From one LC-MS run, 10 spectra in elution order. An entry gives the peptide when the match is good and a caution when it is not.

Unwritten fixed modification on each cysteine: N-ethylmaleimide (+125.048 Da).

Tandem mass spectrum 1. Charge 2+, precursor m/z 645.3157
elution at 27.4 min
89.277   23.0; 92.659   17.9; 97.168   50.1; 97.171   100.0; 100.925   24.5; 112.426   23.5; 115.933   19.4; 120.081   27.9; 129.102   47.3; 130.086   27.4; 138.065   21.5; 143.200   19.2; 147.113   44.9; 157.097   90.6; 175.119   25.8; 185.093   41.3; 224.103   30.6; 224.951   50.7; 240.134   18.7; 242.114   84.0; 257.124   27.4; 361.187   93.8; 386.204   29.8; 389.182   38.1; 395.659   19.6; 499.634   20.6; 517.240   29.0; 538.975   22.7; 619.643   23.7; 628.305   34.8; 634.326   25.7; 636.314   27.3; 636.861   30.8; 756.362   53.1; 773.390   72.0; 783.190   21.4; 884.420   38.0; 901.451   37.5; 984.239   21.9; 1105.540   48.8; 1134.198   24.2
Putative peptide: (+26.02)-ASGFQQGGQQQK
Est. probability: 40%
Competing matches: none found
Peak annotations:
120.08	imm. F
129.10	y1-H2O
130.09	y1-NH3
147.11	y1
157.10	a2
185.09	b2
224.10	b3-H2O
242.11	b3
257.12	internal QQ
361.19	a4
386.20	y3-NH3
389.18	b4
517.24	b5
628.31	y6-NH3
636.31	prec-H2O++
756.36	y7-NH3
773.39	y7
884.42	y8-NH3
901.45	y8
1105.54	y10

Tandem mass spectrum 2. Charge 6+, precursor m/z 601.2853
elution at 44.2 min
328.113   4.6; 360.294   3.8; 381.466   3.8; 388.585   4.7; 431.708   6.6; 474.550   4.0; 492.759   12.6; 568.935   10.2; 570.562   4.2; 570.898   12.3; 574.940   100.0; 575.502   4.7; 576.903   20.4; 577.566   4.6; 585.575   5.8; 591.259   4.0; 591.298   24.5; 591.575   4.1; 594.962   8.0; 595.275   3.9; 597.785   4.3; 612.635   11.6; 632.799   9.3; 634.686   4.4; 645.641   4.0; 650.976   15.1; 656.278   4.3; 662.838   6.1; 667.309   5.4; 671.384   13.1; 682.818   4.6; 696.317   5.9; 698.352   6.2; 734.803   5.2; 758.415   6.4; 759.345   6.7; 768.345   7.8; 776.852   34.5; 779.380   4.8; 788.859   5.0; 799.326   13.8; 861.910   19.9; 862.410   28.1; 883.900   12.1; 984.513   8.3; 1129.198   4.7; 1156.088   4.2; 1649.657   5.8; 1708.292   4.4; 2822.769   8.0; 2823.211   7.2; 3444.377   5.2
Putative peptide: KVIDEENGHGNASSGGVDLPDDAHGSHSQAHAHKK picked at isotope +1
Est. probability: 60%
Competing matches: none found
Peak annotations:
328.11	internal PDD
574.94	y16+++
612.64	y17+++
632.80	b12++
650.98	y18+++
662.84	y12++
667.31	b13-H2O++
698.35	y13++
768.35	b16-NH3++
776.85	b16++
861.91	y16++
862.41	y16++ M+1
883.90	b18++

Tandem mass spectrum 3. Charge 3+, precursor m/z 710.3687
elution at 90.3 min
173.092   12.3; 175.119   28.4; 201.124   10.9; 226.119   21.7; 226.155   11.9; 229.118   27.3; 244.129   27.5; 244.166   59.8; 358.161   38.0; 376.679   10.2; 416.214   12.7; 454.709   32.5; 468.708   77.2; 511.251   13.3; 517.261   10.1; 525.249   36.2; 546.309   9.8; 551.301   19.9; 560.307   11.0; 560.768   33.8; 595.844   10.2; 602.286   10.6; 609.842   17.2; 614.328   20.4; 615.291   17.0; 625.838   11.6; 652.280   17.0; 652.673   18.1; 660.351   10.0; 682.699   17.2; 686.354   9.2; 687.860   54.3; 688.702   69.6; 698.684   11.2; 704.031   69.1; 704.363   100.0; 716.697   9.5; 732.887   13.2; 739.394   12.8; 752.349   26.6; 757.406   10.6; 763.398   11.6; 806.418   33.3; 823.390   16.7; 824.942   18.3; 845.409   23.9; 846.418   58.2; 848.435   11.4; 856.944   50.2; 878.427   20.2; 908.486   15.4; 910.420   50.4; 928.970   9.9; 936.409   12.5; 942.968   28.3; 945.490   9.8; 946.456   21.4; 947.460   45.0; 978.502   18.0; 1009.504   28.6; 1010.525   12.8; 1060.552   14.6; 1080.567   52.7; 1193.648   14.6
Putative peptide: ATDKTFVDKLVSAHSM(+15.99)HPK picked at isotope +1
Est. probability: 95%
Competing matches: none found
Theoretical neutral mass: 2127.0783 Da
Peak annotations:
173.09	b2
226.16	y2-H2O
244.13	internal DK
244.17	y2
376.68	y6++
416.21	b4
517.26	b5
551.30	b10-H2O++
560.31	b10++
609.84	b11++
614.33	y16+++
615.29	y5
625.84	y11++
652.67	y17+++
686.35	y18+++
688.70	prec-CH4SO+++
704.03	prec-H2O+++
704.36	prec-NH3+++
732.89	y13++
752.35	y6
757.41	b14++
763.40	b7
806.42	y14++
823.39	y7
824.94	y15-CH4SO++
846.42	y8-CH4SO
848.44	y15-NH3++
856.94	y15++
878.43	b8
910.42	y8
942.97	b17++
945.49	y9-CH4SO
978.50	y17++

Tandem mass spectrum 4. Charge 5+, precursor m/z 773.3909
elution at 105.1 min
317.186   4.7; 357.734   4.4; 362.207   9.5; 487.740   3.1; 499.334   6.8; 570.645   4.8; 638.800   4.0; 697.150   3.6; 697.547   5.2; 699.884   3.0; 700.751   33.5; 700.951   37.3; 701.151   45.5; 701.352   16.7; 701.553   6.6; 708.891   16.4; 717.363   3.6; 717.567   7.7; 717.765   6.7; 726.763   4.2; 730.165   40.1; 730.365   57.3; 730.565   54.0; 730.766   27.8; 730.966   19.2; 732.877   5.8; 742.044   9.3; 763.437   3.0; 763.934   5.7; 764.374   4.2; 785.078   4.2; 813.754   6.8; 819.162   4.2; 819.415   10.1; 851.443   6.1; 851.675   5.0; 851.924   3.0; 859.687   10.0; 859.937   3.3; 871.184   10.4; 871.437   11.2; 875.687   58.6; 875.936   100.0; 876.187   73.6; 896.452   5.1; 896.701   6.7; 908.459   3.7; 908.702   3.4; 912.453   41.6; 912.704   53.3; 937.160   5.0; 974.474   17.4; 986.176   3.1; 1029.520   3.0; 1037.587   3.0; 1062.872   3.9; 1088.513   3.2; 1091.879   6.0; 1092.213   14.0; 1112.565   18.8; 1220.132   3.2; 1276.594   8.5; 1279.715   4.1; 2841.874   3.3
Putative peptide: TIFPESTEM(+15.99)SGLISKPSNSEEKLTHEEESKPVKR picked at isotope +2
Est. probability: 90%
Competing matches: none found
Theoretical neutral mass: 3859.9150 Da
Peak annotations:
357.73	y6++
362.21	b3
499.33	y4
570.65	y14+++
700.75	y31^5
700.95	y31^5 M+1
701.15	y31^5 M+2
701.35	y31^5 M+3
730.17	y32^5
730.37	y32^5 M+1
730.57	y32^5 M+2
730.77	y32^5 M+3
742.04	y19+++
813.75	y21+++
819.42	b15++
851.44	y22+++
937.16	y25+++
986.18	y26+++
1062.87	y28+++
1091.88	y29+++
1092.21	y29+++ M+1
1112.57	y19++
1220.13	y21++

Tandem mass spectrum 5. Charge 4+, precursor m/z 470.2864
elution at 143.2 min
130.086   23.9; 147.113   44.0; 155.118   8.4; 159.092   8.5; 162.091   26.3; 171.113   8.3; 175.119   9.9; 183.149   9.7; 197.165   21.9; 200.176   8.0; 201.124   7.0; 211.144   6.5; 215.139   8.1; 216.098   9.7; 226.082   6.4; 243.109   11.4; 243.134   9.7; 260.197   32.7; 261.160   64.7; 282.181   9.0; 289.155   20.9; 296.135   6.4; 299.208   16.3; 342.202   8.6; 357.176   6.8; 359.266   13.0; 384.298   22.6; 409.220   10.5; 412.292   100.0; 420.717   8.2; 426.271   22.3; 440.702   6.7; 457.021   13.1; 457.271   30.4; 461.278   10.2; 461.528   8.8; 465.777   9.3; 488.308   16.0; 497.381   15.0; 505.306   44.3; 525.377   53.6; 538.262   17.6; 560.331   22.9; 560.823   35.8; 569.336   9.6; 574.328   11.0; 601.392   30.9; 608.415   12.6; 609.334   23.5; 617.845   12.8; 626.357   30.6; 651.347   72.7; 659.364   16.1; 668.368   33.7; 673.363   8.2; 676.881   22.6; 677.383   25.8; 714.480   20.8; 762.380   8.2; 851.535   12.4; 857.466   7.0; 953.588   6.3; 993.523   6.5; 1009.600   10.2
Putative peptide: KVALLTNQGTHIIEVLK picked at isotope +1
Est. probability: 99%
Competing matches: none found
Theoretical neutral mass: 1876.1146 Da
Peak annotations:
130.09	y1-NH3
147.11	y1
171.11	internal VA
200.18	a2
211.14	b2-NH3
215.14	internal LT
216.10	internal TN
243.11	internal NQ
243.13	internal IE
260.20	y2
282.18	b3-NH3
296.14	internal GTH
299.21	b3
342.20	internal IEV
359.27	y3
384.30	a4
409.22	internal GTHI
412.29	b4
426.27	y7++
465.78	prec-NH3++++
488.31	y4
497.38	a5
505.31	y9++
525.38	b5
560.33	y10-H2O++
560.82	y10-NH3++
569.34	y10++
601.39	y5
608.42	b6-H2O
617.85	y11-NH3++
626.36	y11++
668.37	y12-NH3++
676.88	y12++
677.38	y12++ M+1
714.48	y6
851.54	y7
1009.60	y9

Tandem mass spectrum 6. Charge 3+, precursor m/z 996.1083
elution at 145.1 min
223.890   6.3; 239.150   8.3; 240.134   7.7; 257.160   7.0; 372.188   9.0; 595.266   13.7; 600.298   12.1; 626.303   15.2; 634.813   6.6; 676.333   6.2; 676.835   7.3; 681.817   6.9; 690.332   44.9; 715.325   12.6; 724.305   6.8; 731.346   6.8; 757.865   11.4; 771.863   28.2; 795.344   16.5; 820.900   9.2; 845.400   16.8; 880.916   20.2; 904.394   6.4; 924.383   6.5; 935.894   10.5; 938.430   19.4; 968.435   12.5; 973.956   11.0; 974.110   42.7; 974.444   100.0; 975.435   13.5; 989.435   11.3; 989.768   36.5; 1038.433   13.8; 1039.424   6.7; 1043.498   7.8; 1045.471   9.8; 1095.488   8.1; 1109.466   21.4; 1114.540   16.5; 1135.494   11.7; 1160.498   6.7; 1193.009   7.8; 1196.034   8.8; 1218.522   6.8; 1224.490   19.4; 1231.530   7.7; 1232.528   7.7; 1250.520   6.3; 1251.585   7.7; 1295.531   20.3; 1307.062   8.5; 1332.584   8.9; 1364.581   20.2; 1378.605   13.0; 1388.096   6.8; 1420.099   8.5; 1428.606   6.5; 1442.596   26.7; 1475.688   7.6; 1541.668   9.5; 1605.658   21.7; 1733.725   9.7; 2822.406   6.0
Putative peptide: KQDLDDSLQAHQYFADANEAESWM(+15.99)R picked at isotope +2
Est. probability: 80%
Competing matches: KQDLDDSLQAHQYFADANEAESW(+15.99)MR picked at isotope +2 [15%]
The site of the modification is ambiguous.
Peak annotations (first sequence):
239.15	b2-H2O
240.13	b2-NH3
257.16	b2
372.19	b3
595.27	y4
600.30	b5
626.30	b11++
681.82	b12-NH3++
690.33	b12++
715.33	b6
724.31	y5
731.35	y6-CH4SO
771.86	b13++
795.34	y6
845.40	b14++
880.92	b15++
924.38	y7
935.89	y15++
938.43	b16++
973.96	b17++
974.11	prec-CH4SO+++
974.44	prec-CH4SO+++ M+1
989.44	prec-H2O+++
989.77	prec-NH3+++
1038.43	y8
1043.50	b9
1045.47	y9-CH4SO
1095.49	b19++
1109.47	y9
1114.54	b10
1135.49	y19++
1160.50	y10-CH4SO
1193.01	y20++
1218.52	y21-CH4SO++
1224.49	y10
1231.53	y11-CH4SO
1232.53	y11-CH4SO M+1
1250.52	y21++
1251.59	b11
1295.53	y11
1307.06	y22++
1332.58	y23-CH4SO++
1364.58	y23++
1378.61	y12-CH4SO
1420.10	y24-NH3++
1428.61	y24++
1442.60	y12
1541.67	y13-CH4SO
1605.66	y13
1733.73	y14

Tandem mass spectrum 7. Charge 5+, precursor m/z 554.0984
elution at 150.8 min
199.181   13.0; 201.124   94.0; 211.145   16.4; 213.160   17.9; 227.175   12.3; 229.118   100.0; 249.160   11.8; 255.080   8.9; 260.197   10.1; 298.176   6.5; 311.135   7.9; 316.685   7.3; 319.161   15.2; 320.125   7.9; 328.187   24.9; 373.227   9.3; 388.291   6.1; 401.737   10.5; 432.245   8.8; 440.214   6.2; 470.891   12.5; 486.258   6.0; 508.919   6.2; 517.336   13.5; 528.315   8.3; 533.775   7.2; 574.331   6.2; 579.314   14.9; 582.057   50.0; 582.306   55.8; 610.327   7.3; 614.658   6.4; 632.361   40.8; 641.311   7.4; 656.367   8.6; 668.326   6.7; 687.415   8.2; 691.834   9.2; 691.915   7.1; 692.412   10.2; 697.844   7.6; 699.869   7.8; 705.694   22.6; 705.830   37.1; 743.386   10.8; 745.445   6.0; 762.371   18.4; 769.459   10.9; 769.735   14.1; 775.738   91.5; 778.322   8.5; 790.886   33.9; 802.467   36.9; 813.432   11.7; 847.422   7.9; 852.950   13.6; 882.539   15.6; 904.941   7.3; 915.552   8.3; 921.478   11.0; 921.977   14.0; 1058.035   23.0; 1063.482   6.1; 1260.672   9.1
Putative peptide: VEVLPISWHGHLHSEELGIDEKLK picked at isotope +1
Est. probability: 99%
Competing matches: none found
Theoretical neutral mass: 2764.4548 Da
Peak annotations:
201.12	a2
211.15	internal LP
213.16	internal VL
229.12	b2
260.20	y2
298.18	internal PIS
316.69	y5++
328.19	b3
373.23	y6++
388.29	y3
401.74	y7++
486.26	internal IDEK
517.34	y4
614.66	y16+++
632.36	y5
705.69	y18+++
743.39	y19+++
745.45	y6
775.74	y20+++
802.47	y7
813.43	y21+++
852.95	y15++
915.55	y8
921.48	y16++
921.98	y16++ M+1
1058.04	y18++
1260.67	y11

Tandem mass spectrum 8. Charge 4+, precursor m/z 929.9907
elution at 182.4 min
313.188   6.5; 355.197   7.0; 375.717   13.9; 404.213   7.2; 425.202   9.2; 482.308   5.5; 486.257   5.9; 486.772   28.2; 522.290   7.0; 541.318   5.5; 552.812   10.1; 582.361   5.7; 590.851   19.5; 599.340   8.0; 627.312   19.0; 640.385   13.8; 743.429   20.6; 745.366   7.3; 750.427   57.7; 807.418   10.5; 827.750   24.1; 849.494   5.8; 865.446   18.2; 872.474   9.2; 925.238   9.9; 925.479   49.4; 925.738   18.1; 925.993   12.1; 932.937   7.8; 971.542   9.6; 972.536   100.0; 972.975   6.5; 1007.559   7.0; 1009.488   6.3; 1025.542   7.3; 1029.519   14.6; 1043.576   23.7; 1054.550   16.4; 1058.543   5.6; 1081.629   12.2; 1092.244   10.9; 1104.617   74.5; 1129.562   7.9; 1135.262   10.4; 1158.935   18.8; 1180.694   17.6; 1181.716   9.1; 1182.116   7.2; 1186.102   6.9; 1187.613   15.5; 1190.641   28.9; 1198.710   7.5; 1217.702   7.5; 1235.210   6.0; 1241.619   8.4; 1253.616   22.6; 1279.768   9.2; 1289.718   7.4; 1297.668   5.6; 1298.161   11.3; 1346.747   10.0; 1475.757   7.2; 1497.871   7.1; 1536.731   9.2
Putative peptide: QLAELSGVQVEDLHRESIDHIEIPSAVPGNPPLR picked at isotope +1
Est. probability: 75%
Competing matches: QLAELSGVQ(+0.98)VEDLHRESIDHIEIPSAVPGNPPLR [10%]; Q(+0.98)LAELSGVQVEDLHRESIDHIEIPSAVPGNPPLR [5%]
The 1 Da shift has two readings: isotope or deamidation.
Peak annotations (first sequence):
313.19	b3
355.20	internal PSAV
375.72	y7++
425.20	b4-NH3
482.31	y4
552.81	y11++
750.43	y7
849.49	y8
925.24	prec-H2O++++
925.48	prec-NH3++++
1007.56	y10
1025.54	y28+++
1054.55	y29+++
1092.24	y30+++
1104.62	y11
1135.26	y31+++
1158.94	y32+++
1217.70	y12
1241.62	b22-NH3++
1297.67	b23-H2O++
1298.16	b23-NH3++
1346.75	y13

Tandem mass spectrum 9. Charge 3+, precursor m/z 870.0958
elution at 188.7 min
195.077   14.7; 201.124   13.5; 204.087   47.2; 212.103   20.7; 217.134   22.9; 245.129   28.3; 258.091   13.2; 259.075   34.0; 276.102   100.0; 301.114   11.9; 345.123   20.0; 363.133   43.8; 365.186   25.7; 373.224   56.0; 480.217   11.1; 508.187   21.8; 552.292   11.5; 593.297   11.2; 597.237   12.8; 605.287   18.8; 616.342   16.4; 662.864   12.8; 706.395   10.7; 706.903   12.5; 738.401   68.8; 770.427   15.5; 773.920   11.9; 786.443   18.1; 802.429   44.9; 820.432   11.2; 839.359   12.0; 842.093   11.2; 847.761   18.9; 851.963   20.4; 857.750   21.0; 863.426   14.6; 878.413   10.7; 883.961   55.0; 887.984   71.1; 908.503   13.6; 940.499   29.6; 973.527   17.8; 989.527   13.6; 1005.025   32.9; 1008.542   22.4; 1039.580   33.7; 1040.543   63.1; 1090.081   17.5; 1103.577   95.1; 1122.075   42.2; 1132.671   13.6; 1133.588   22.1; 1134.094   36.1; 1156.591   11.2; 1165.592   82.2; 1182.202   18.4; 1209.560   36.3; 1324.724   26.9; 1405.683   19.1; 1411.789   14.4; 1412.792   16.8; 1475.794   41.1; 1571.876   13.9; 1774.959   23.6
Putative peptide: GHIAATSSIAGFSPVPFSPTYCAAK picked at isotope +3
Est. probability: 60%
Competing matches: none found
Peak annotations:
201.12	y2-NH3
605.29	y10++
820.43	b9-H2O
863.43	prec-NH3+++
878.41	y7
1209.56	y10
1405.68	y12

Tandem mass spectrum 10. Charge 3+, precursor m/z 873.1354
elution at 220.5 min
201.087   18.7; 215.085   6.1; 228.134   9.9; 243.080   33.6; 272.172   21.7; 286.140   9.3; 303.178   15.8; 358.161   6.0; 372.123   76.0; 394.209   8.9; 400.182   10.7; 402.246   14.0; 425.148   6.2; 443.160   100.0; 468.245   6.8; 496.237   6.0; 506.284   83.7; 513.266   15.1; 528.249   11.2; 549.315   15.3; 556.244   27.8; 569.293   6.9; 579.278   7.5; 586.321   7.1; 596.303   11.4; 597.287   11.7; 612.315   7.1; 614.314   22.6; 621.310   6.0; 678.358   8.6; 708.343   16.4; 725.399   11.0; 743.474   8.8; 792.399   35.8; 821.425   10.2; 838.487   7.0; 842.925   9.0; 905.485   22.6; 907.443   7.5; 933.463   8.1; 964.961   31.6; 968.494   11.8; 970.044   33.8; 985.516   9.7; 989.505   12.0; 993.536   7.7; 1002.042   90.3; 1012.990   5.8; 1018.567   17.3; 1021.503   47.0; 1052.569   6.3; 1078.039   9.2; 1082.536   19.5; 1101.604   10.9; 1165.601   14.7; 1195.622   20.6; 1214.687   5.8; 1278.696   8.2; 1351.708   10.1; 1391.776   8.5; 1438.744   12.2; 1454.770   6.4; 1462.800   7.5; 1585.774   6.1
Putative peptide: DGLNLTPPAQFALLM(+15.99)LLNEFVQR picked at isotope +1
Est. probability: 99%
Competing matches: none found
Theoretical neutral mass: 2615.3781 Da
Peak annotations:
286.14	b3
303.18	y2
394.21	internal PPAQ
400.18	b4
402.25	y3
496.24	b5-NH3
513.27	b5
549.32	y4
586.32	a6
596.30	b6-H2O
597.29	b6-NH3
612.32	internal PPAQFA
614.31	b6
678.36	y5
792.40	y6
905.49	y7
970.04	y17-CH4SO++
989.51	b10-H2O
993.54	y17-NH3++
1002.04	y17++
1018.57	y8
1052.57	y18++
1101.60	y9-CH4SO
1165.60	y9
1214.69	y10-CH4SO
1278.70	y10
1391.78	y11
1462.80	y12

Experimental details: Origin (species): Drosophila melanogaster. Sample conditions: strain: S2R+; material: cells; genotype: control knockdown (lacZ dsRNA). The proteins had been digested by trypsin. Fragment spectra were generated by HCD and measured on Q Exactive Plus.